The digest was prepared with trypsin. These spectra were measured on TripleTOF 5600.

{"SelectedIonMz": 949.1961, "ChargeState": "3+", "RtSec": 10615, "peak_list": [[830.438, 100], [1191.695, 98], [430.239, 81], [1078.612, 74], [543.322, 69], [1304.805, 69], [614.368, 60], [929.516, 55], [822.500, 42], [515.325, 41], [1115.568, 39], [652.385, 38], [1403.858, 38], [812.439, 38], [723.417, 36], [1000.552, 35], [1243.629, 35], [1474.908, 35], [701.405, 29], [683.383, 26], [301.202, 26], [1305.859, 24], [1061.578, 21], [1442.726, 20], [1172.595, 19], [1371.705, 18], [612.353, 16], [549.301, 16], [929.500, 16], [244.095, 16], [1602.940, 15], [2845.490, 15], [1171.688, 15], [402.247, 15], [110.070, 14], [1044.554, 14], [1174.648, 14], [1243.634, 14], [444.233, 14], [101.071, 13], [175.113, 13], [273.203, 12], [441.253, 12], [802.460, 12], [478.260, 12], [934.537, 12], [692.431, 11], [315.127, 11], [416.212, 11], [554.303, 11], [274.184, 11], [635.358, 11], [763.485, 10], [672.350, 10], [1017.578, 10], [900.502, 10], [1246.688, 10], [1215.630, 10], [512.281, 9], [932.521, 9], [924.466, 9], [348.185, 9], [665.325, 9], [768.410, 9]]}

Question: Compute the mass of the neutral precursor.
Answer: 2844.566 Da [(m/z − 1.00728) × 3].

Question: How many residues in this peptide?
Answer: 27 residues.

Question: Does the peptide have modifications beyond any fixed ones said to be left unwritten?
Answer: Modified: yes (an iTRAQ 4-plex tag on the N-terminus).

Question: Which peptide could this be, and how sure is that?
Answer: [iTRAQ4plex]-GVEIASEVADGAQAVILQQVAHGLAVR 99%

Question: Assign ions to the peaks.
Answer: 101.071 [imm. Q] | 110.070 [imm. H] | 244.095 [ADG internal] | 273.203 [a2] | 274.184 [y2] | 301.202 [b2] | 402.247 [a3] | 430.239 [b3] | 515.325 [y5] | 543.322 [b4] | 614.368 [b5] | 635.358 [y6-NH3] | 652.385 [y6] | 683.383 [b6-H2O] | 701.405 [b6] | 723.417 [y7] | 812.439 [b7-H2O] | 822.500 [y8] | 830.438 [b7] | 929.500 [b8] | 1000.552 [b9] | 1061.578 [y10-NH3] | 1078.612 [y10] | 1115.568 [b10] | 1172.595 [b11] | 1174.648 [y11-NH3] | 1191.695 [y11] | 1215.630 [a12] | 1243.629 [b12] | 1304.805 [y12] | 1371.705 [b13] | 1403.858 [y13] | 1442.726 [b14] | 1474.908 [y14] | 1602.940 [y15]

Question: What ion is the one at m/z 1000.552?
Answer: At m/z 1000.552 the ion is b9, which denotes the first 9 residues (GVEIASEVA), charge 1+.